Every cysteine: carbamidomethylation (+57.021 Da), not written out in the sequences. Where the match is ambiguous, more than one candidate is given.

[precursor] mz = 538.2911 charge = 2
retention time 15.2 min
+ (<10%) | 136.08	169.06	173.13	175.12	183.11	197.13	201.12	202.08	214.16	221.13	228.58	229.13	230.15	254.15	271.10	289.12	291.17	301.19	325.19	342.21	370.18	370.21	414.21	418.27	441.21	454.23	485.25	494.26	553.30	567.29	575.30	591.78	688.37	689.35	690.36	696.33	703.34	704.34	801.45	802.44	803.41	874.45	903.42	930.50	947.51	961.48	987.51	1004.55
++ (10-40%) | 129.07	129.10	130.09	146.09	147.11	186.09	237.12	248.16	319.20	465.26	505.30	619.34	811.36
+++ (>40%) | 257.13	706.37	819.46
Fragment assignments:
- b2, 129.07
- y1-H2O, 129.10
- y1-NH3, 130.09
- y1, 147.11
- int(LS-CO), 173.13
- int(LS-H2O), 183.11
- int(GQ), 186.09
- int(LS), 201.12
- int(SN), 202.08
- a3, 229.13
- y2-H2O, 230.15
- y2, 248.16
- b3, 257.13
- int(SNS-H2O), 271.10
- int(SNS), 289.12
- y3-H2O, 301.19
- y3, 319.20
- a4, 342.21
- b4, 370.21
- y4, 418.27
- y9-H2O²⁺, 465.26
- y10-NH3²⁺, 494.26
- y5, 505.30
- y6, 619.34
- y7-NH3, 689.35
- y7, 706.37
- y8-H2O, 801.45
- y8-NH3, 802.44
- y8, 819.46
- y9, 947.51
- y10-NH3, 987.51
- y10, 1004.55
Peptide call: AGQLSNSVATK (confidence 0.99)
Chemical formula: C44H78N14O17
Monoisotopic mass: 1074.5669 Da
Explained intensity: 73%
Bond coverage: 10 of 10
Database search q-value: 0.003
Source protein: Enhancer of mRNA-decapping protein 4 (EDC4, Q6P2E9)
Taxon: Homo sapiens

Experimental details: organism=Homo sapiens. Sample conditions: material: stress granule immunoprecipitate; genotype: FUS wild type; treatment: anti-GFP pull-down (GFP-G3BP1); stress: sodium arsenite 0.5 mM. The sample was digested using trypsin. Which instrument and fragmentation? Orbitrap Exploris 480 and HCD.